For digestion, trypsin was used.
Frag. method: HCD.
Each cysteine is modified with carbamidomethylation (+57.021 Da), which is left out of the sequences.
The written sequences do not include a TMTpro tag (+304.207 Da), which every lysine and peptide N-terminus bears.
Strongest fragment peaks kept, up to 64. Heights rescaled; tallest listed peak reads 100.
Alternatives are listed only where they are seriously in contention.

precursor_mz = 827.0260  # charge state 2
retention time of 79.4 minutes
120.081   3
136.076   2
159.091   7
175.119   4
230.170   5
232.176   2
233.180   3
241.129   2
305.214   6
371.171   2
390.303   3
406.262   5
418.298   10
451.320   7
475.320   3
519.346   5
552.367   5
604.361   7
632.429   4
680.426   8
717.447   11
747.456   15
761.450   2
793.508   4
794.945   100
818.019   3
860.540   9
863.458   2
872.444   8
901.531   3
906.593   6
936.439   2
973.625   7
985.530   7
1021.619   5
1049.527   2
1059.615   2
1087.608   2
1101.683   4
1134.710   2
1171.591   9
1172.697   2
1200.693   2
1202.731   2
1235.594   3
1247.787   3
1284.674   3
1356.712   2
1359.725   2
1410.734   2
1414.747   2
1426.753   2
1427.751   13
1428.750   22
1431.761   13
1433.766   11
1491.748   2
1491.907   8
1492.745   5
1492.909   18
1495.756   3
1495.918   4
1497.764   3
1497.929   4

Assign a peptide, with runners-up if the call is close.
#1 TLLDLIQTK - very strong

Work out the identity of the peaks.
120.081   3 n/a
136.076   2 n/a
159.091   7 n/a
175.119   4 n/a
230.170   5 n/a
232.176   2 n/a
233.180   3 n/a
241.129   2 n/a
305.214   6 intact tag
371.171   2 n/a
390.303   3 n/a
406.262   5 b1
418.298   10 n/a
451.320   7 y1
475.320   3 n/a
519.346   5 b2
552.367   5 y2
604.361   7 n/a
632.429   4 b3
680.426   8 y3
717.447   11 n/a
747.456   15 b4
761.450   2 n/a
793.508   4 y4
794.945   100 n/a
818.019   3 p-H2O^2
860.540   9 b5
863.458   2 n/a
872.444   8 n/a
901.531   3 n/a
906.593   6 y5
936.439   2 n/a
973.625   7 b6
985.530   7 n/a
1021.619   5 y6
1049.527   2 n/a
1059.615   2 n/a
1087.608   2 n/a
1101.683   4 b7
1134.710   2 y7
1171.591   9 n/a
1172.697   2 n/a
1200.693   2 n/a
1202.731   2 b8
1235.594   3 n/a
1247.787   3 y8
1284.674   3 n/a
1356.712   2 n/a
1359.725   2 n/a
1410.734   2 n/a
1414.747   2 n/a
1426.753   2 n/a
1427.751   13 n/a
1428.750   22 n/a
1431.761   13 n/a
1433.766   11 n/a
1491.748   2 n/a
1491.907   8 n/a
1492.745   5 n/a
1492.909   18 n/a
1495.756   3 n/a
1495.918   4 n/a
1497.764   3 n/a
1497.929   4 n/a

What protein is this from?
AP-1 complex subunit beta-1 (Ap1b1, O35643), residues 394 to 402 (shared; other genes: 1).

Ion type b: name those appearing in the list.
b1, b2, b3, b4, b5, b6, b7 and b8.

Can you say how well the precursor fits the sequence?
The mass error is +0.3 ppm, as the calculated m/z is 827.0258.